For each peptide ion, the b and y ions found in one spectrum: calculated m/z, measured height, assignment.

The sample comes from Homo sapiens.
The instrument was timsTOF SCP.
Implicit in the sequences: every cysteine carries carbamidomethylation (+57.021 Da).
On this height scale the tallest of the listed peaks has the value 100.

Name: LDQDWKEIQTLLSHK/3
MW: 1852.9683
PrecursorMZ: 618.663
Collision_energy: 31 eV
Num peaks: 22
229.118 43 b2
284.172 41 y2
371.204 32 y3
413.743 45 y7(2+)
472.204 27 b4
484.288 76 y4
514.756 55 b8(2+)
597.372 19 y5
598.854 54 y10(2+)
629.309 46 b10(2+)
658.283 24 b5
691.893 34 y11(2+)
698.420 85 y6
749.407 34 y12(2+)
813.436 35 y13(2+)
826.478 3 y7
854.439 38 b14(2+)
870.949 100 y14(2+)
915.421 19 b7
939.562 3 y8
1028.505 27 b8
1068.605 18 y9

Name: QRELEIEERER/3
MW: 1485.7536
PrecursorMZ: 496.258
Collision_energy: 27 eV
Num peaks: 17
295.156 87 y4(2+)
304.162 49 y2
414.210 44 b3
416.220 89 y6(2+)
480.741 86 y7(2+)
527.294 45 b4
537.283 58 y8(2+)
589.305 25 y4
592.307 84 b9(2+)
601.804 100 y9(2+)
656.336 41 b5
656.828 60 b10(2+)
718.348 43 y5
769.420 35 b6
831.432 29 y6
898.463 40 b7
1027.505 40 b8

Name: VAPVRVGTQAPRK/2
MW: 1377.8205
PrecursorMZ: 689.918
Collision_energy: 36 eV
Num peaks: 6
400.267 84 y3
471.304 87 y4
523.335 69 b5
780.473 76 b8
856.500 11 y8
908.531 100 b9

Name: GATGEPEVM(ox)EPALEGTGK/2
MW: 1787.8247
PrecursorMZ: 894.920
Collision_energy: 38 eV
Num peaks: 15
287.135 46 b4
362.203 96 y4
416.178 98 b5
491.246 62 y5
513.230 67 b6
604.330 76 y6
675.367 80 y7
741.341 46 b8
772.420 53 y8
901.463 34 y9
1017.419 49 b10
1048.498 100 y10
1298.593 43 b13
1373.662 63 y13
1427.636 39 b14